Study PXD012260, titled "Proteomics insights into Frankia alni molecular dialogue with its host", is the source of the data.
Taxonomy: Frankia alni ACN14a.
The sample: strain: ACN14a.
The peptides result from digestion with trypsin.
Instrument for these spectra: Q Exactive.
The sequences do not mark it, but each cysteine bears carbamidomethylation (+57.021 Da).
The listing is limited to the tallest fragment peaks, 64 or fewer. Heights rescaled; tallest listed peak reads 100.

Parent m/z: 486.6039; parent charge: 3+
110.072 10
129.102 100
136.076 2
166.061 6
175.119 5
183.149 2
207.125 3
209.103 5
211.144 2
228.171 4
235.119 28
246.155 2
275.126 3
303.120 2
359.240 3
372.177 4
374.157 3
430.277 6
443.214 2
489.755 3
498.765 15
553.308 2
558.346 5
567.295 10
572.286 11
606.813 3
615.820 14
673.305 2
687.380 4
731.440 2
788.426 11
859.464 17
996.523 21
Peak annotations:
ion	m/z
y1 +R	175.119
y2 +A	246.155
y3 +L	359.240
y4 +A	430.277
y6 +EQ	687.380
y7 +T	788.426
y8 +A	859.464
y9 +H	996.523
y9++	498.765
y10++ +H	567.295
y11++ +P	615.820
b2 +VK	228.171
y9-H2O++	489.755
y11-H2O++	606.813
b2-NH3	211.144
internal PH-CO	207.125
internal HA	209.103
internal PH	235.119
internal HH	275.126
internal PHH	372.177
internal PHHA	443.214
internal PHHATE	673.305
imm. H	110.072
What it could be:
- VKPHHATEQALAR 0.99
Modifications: none; Formula: C63H104N22O18; Precursor error: -0.0 ppm; Share of listed intensity explained: 57%; Backbone bonds with an ion: 10 of 12; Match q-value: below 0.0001; Protein match: DUF3616 domain-containing protein (FRAAL2348, Q0RN92); Neutral mass: 1456.790 Da; Order taken from the database: V1-K2, E8-Q9